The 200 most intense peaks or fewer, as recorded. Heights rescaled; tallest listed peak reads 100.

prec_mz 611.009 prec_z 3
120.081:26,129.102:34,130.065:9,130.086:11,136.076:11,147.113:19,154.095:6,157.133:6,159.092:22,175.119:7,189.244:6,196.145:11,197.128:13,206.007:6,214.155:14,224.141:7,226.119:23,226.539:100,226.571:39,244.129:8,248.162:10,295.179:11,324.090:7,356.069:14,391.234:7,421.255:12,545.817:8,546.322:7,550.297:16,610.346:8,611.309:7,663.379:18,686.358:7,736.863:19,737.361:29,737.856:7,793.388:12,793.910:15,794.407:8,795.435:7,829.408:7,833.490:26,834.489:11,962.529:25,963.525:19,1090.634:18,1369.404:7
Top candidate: QLAIWEKEGLLEFVR [almost certain]
PTMs: none | Molecular formula: C86H135N21O23 | Theoretical neutral mass: 1830.0040 Da | Intensity explained: 35% | Measured neutral mass: 1830.005 Da
Fragment matches:
- 120.081: Imm-F
- 159.092: Imm-W
- 175.119: y(1)
- 214.155: a(2)
- 224.141: b(2)-H2O
- 295.179: b(3)-H2O
- 421.255: y(3)
- 545.817: y(9)++
- 546.322: y(9)++ 13C
- 550.297: y(4)
- 663.379: y(5)
- 795.435: y(13)++
- 833.490: y(7)
- 834.489: y(7) 13C
- 962.529: y(8)
- 963.525: y(8) 13C
- 1090.634: y(9)

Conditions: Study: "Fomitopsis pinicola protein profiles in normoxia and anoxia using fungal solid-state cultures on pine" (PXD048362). The sample comes from Fomitopsis pinicola. The digestion used trypsin. Run on Orbitrap Exploris 480.